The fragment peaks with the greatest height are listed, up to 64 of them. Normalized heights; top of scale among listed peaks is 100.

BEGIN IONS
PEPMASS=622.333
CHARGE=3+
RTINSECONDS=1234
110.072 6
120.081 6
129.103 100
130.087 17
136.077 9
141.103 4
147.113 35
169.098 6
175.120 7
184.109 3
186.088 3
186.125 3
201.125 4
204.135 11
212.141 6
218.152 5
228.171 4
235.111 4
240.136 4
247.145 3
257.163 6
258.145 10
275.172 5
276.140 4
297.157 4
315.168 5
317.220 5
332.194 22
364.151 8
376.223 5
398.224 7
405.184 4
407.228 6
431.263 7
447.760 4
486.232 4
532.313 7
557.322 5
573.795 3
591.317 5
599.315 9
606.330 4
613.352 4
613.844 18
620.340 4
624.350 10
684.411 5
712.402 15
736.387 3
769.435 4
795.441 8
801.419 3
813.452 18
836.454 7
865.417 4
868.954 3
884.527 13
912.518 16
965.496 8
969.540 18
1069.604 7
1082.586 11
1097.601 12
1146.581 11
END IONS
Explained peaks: {"y1-H2O": 129.103, "y1-NH3": 130.087, "Imm-Y": 136.077, "y1": 147.113, "y2-NH3": 201.125, "y2": 218.152, "y4": 376.223, "y11 2+": 573.795, "b5": 591.317, "b13-H2O 2+": 736.387, "y8-CH4SO": 801.419, "y8": 865.417, "y16 2+": 868.954, "y11-CH4SO": 1082.586, "y11": 1146.581}
Top hit: KYAEVKPALENM(+15.99)VSAAK (prob. 0.90)
PTMs: oxidation on M12
Chemical formula: C82H137N21O26S
Matched intensity: 37%
Cleavages seen: 7 of 16
Measured neutral mass: 1863.977 Da
Looks chimeric with: RAEELITVGQK (2+), giving y2 275.172, y3 332.194, y4 431.263, b4 486.232, y5 532.313, b5 599.315, b6 712.402, b7 813.452, b8 912.518, b9 969.540, b10 1097.601

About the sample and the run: The protease here was trypsin. Fragmentation was done with HCD.